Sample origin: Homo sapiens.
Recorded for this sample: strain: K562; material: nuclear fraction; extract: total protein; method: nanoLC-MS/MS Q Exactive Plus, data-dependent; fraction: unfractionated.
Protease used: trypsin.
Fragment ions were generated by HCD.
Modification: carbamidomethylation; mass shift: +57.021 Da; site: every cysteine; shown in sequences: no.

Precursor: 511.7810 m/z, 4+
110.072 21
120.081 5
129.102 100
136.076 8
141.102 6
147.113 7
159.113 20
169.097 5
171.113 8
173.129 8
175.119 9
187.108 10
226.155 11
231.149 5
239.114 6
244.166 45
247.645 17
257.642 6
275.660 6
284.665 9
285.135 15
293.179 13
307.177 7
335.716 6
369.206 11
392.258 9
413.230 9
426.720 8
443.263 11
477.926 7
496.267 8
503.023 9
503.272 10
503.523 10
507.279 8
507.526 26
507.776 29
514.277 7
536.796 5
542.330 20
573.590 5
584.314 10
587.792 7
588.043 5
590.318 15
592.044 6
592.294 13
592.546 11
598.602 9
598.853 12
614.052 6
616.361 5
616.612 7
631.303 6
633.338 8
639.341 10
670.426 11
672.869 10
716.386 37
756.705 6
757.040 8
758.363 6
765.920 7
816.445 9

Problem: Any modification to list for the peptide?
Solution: No reportable modification.

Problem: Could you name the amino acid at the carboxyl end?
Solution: It is lysine (K).

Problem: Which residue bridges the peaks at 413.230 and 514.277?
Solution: Measured gap 101.047 versus residue mass 101.048: a match to threonine (T).

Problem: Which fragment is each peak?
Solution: 110.07 [Imm-H], 120.08 [Imm-F], 129.10 [y1-H2O], 147.11 [y1], 159.11 [internal VS-CO], 169.10 [internal VS-H2O], 171.11 [internal VA], 187.11 [internal VS], 226.16 [y2-H2O], 239.11 [internal HT], 244.17 [y2], 257.64 [b4++], 285.14 [internal FH], 307.18 [b5++], 335.72 [y6++], 392.26 [y7++], 413.23 [b3], 443.26 [y4], 477.93 [y13+++], 496.27 [b4-H2O], 507.28 [p-H2O++++], 507.53 [p-NH3++++], 507.78 [p-NH3++++ isotope], 514.28 [b4], 536.80 [y9++], 542.33 [y5], 590.32 [y16+++], 631.30 [b11++], 633.34 [b17+++], 639.34 [y17+++], 670.43 [y6], 672.87 [y12++], 716.39 [y13++], 765.92 [y14++], 816.45 [y15++]

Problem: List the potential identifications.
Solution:
#1 KFHTVSGSKCEIKVAQPK (prob. 99%)